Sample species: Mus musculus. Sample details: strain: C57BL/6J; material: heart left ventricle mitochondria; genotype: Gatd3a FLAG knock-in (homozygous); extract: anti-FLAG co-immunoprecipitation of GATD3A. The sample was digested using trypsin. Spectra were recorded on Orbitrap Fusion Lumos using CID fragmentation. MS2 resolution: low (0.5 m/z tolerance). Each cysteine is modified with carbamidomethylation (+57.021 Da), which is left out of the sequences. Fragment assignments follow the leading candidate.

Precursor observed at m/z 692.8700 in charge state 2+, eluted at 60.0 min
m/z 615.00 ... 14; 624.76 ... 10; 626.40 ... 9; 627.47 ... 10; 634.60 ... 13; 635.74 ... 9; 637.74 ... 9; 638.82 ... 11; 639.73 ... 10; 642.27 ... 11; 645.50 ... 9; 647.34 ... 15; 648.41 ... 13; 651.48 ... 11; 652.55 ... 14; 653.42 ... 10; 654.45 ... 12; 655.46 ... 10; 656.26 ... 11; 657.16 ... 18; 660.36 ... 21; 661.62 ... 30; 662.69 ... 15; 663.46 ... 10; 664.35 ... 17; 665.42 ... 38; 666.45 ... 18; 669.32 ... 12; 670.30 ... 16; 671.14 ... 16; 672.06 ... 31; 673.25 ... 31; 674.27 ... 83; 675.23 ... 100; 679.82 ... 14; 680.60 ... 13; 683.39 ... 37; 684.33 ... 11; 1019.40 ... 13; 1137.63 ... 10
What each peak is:
642.27 y6
615.00 y11^2
1137.63 b10
683.39 prec-H2O^2
What it could be:
* (carb)-LLNDEDPVVVTK (prob. 30%)